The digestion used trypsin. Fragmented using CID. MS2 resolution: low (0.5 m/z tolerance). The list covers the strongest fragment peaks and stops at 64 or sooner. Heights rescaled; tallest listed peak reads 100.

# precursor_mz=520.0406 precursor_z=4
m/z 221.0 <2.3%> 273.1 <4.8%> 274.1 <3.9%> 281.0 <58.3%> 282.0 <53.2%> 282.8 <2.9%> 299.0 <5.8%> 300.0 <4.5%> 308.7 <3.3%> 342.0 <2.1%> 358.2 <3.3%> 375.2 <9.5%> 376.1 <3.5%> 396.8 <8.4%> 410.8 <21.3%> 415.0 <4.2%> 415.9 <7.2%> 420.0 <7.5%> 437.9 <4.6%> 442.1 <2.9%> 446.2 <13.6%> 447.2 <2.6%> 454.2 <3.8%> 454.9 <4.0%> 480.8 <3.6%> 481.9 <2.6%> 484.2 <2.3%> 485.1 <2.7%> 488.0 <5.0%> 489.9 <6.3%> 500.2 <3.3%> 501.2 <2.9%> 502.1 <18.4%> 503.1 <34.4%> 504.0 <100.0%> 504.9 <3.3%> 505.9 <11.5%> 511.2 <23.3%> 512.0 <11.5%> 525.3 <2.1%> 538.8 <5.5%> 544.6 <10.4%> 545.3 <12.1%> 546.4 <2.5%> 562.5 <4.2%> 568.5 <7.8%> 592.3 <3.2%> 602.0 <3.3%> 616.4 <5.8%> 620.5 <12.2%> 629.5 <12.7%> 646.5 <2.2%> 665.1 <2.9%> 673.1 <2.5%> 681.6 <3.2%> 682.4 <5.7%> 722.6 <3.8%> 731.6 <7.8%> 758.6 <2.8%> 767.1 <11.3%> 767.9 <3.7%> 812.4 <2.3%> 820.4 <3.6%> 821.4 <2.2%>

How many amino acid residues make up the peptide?
Its length is 20 residues.

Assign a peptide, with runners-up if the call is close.
FHPLDPLSAAEIAVAVATVR 0.99

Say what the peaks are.
410.8 -> b(7)++, 446.2 -> y(4), 629.5 -> y(13)++, 620.5 -> y(13)-H2O++, 545.3 -> y(5), 505.9 -> y(10)-H2O++, 767.1 -> b(15)++, 375.2 -> y(3), 616.4 -> y(6), 820.4 -> b(7), 376.1 -> y(3) iso1, 447.2 -> y(4) iso1, 546.4 -> y(5) iso1, 821.4 -> b(7) iso1

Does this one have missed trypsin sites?
None were missed.

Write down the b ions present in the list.
b7 and b15.

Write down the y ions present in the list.
y3, y4, y5, y6 and y13.